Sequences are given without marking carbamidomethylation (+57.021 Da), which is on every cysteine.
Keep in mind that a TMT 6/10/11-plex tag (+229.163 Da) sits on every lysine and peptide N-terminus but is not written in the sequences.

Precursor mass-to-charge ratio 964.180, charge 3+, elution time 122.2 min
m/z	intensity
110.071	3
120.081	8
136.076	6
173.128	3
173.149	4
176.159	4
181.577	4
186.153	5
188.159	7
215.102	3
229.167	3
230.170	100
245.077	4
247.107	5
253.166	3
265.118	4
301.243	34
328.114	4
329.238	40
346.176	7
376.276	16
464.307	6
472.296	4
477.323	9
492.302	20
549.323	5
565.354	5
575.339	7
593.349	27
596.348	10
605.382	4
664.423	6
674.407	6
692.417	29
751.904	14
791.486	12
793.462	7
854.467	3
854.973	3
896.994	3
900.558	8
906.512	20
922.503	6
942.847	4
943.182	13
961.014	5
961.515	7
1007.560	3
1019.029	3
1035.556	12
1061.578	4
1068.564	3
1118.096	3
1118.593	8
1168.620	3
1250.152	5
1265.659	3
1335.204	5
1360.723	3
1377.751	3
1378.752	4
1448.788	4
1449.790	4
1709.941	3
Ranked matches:
1. VYTVVDEM(ox)FLAGEIRETSQTK | 99%
Chemical formula: C122[13C]8H210N28[15N]2O41S
Backbone bonds with an ion: 16 of 20
Source protein: AP-2 complex subunit sigma (Ap2s1, P62743)
Residues: 110-130
Residues whose order the peaks leave open: F9-L10, G12-E13, I14-R15, T17-S18
Ion assignments: 120.081 is F immonium, 136.076 is Y immonium, 215.102 is internal VD, 230.170 is tag ion, 245.077 is internal DE, 247.107 is internal YT-H2O, 265.118 is internal YT, 301.243 is a(1), 329.238 is b(1), 376.276 is y(1), 464.307 is a(2), 477.323 is y(2), 492.302 is b(2), 565.354 is a(3), 575.339 is b(3)-H2O, 593.349 is b(3), 596.348 is y(8)++, 605.382 is y(3), 664.423 is a(4), 674.407 is b(4)-H2O, 692.417 is b(4), 791.486 is b(5), 793.462 is y(5), 854.973 is y(13)++, 906.512 is b(6), 922.503 is y(6), 942.847 is precursor-CH4SO+++, 1007.560 is a(7), 1035.556 is b(7), 1061.578 is y(7)-NH3, 1118.593 is b(8)-CH4SO, 1265.659 is b(9)-CH4SO, 1360.723 is y(10)-NH3, 1377.751 is y(10), 1378.752 is b(10)-CH4SO, 1448.788 is y(11), 1449.790 is b(11)-CH4SO

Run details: The sample derives from Mus musculus. Sample conditions: strain: C57BL/6J background; material: hippocampus; time: postnatal day 20; extract: total proteome (phospho-enrichment flow-through), high-pH reversed-phase fraction; tmt mix: 5 control and 5 Ndr1/2 double knockout hippocampi; fraction: high-pH fraction 4. The proteins underwent trypsin digestion. Fragmentation was carried out by HCD, with Orbitrap Eclipse as the instrument.